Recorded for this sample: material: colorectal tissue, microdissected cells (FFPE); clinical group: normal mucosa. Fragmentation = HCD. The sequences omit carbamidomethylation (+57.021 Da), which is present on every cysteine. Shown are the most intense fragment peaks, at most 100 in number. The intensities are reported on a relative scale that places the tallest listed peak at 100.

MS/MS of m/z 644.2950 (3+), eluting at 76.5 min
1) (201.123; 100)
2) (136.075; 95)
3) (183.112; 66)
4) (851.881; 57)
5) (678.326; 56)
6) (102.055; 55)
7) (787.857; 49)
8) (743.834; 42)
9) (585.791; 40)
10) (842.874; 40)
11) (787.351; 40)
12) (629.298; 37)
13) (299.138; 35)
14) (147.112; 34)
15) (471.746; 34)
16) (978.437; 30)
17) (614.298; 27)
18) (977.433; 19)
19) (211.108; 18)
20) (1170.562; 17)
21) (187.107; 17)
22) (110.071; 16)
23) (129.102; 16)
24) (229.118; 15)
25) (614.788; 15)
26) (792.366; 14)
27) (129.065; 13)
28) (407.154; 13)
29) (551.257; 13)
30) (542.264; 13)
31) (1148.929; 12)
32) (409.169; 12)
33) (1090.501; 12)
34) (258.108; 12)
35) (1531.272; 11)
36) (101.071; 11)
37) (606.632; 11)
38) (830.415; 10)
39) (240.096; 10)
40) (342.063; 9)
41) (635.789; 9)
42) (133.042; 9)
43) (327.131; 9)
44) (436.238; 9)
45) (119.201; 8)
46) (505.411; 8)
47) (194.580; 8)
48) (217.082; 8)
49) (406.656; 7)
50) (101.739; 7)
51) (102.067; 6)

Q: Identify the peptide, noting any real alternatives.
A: EVESMGAHLNAYSTREH, probability 0.99

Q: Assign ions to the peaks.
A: 101.071 is int(GA-28), 102.055 is a1, 110.071 is immonium H, 129.065 is int(GA), 136.075 is immonium Y, 201.123 is a2, 211.108 is b2-18, 217.082 is int(ES), 229.118 is b2, 542.264 is y4, 614.298 is y10(2+), 629.298 is y5, 678.326 is y12(2+), 743.834 is y13(2+), 787.351 is y14(2+), 787.857 is y14(2+) 13C, 792.366 is y6, 842.874 is y15-18(2+), 851.881 is y15(2+), 977.433 is y8

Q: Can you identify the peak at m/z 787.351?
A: That's y14(2+) at m/z 787.351, in other words the last 14 residues (SMGAHLNAYSTREH), charge 2+.

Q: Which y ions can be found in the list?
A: y4, y5, y6, y8, y10, y12, y13, y14 and y15.